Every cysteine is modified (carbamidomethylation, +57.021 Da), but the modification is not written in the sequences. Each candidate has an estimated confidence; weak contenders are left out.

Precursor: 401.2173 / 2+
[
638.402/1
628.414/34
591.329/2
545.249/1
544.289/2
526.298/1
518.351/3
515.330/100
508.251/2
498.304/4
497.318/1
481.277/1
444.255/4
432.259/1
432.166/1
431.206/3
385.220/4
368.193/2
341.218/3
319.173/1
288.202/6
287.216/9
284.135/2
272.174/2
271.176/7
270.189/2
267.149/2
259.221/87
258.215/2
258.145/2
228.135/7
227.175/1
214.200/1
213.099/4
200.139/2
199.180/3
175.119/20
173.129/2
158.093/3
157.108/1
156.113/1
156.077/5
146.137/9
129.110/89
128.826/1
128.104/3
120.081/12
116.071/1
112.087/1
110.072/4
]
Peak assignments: [(156.077, "y1"), (213.099, "y2"), (284.135, "y3"), (431.206, "y4"), (544.289, "y5"), (258.145, "b3"), (110.072, "immonium H"), (120.081, "immonium F")]
Putative peptide: SGIIFAGH, probability 75%
Precursor neutral mass: 800.420 Da

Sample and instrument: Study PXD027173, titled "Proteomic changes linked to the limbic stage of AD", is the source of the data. Biological source: Homo sapiens. The sample: material: brain tissue, entorhinal cortex; clinical group: Alzheimer's disease (Braak stage III-IV); extract: NAS-d3 chemical acetylation, unenriched peptides (global proteome and acetylome). The digestion used trypsin. The fragmentation method was HCD, and the measurements were made on Q Exactive HF.